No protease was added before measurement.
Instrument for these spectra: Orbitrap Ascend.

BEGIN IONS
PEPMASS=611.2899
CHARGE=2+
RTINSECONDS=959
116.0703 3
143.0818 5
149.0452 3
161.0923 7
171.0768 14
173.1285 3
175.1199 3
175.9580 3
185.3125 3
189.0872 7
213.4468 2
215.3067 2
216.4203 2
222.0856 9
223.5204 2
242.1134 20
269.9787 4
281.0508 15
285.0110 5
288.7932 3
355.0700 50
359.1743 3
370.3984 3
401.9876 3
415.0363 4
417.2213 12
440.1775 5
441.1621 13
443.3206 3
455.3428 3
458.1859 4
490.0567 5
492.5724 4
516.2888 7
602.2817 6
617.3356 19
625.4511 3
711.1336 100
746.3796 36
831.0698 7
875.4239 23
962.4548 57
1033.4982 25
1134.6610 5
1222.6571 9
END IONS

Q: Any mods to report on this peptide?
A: No modification to report.

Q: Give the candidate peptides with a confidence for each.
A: STASEETVQNR
Chance of being right: 99%

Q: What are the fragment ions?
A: 962.45 [y8]; 746.38 [y6]; 1033.50 [y9]; 875.42 [y7]; 242.11 [b3-H2O]; 617.34 [y5]; 171.08 [b2-H2O]; 417.22 [y3]; 516.29 [y4]; 161.09 [a2]; 189.09 [b2]; 602.28 [prec-H2O^2+]; 458.19 [b5-H2O]; 175.12 [y1]